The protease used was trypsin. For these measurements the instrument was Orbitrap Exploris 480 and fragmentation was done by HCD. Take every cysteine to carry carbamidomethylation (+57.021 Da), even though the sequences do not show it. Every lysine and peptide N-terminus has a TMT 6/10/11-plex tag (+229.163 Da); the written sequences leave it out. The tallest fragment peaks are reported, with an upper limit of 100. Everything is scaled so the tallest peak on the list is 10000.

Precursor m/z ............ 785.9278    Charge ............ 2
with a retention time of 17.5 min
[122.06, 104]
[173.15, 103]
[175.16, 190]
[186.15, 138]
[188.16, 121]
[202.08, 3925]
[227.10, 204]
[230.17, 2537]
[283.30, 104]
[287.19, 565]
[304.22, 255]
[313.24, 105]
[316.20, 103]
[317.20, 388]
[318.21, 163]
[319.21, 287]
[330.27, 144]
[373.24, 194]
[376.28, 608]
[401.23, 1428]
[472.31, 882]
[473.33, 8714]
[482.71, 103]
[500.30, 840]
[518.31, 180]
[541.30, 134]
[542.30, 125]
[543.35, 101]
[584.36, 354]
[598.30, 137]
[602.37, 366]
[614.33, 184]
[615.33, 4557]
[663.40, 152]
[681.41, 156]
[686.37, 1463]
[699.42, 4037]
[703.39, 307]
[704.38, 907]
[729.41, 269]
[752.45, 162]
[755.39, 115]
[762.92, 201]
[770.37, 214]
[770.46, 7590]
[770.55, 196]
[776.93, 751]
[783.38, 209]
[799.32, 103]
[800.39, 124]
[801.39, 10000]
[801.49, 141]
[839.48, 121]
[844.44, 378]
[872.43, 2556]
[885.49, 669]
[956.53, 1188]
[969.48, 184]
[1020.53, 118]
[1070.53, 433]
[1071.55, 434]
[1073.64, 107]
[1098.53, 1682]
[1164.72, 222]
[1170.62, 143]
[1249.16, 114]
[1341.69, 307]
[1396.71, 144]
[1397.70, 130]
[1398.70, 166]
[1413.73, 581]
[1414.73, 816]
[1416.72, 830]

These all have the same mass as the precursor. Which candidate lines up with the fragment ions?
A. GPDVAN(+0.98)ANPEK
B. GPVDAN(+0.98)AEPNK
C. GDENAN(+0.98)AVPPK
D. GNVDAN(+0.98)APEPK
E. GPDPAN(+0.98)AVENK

D, which is GNVDAN(+0.98)APEPK. Ion types: b and y; matched: 4 for A, 2 for B, 4 for C, 18 for D and 2 for E.

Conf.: 0.99
Peaks accounted for:
- 227.10: int(PE)
- 230.17: cleaved tag
- 287.19: b1
- 373.24: a2
- 376.28: y1
- 401.23: b2
- 472.31: a3
- 473.33: y2
- 500.30: b3
- 584.36: y3-H2O
- 598.30: b4-NH3
- 602.37: y3
- 615.33: b4
- 681.41: y4-H2O
- 686.37: b5
- 699.42: y4
- 752.45: y5-H2O
- 770.46: y5
- 776.93: prec-H2O^2+
- 783.38: b6-H2O
- 801.39: b6
- 844.44: a7
- 872.43: b7
- 885.49: y6
- 956.53: y7
- 969.48: b8
- 1070.53: a9
- 1071.55: y8
- 1098.53: b9
- 1170.62: y9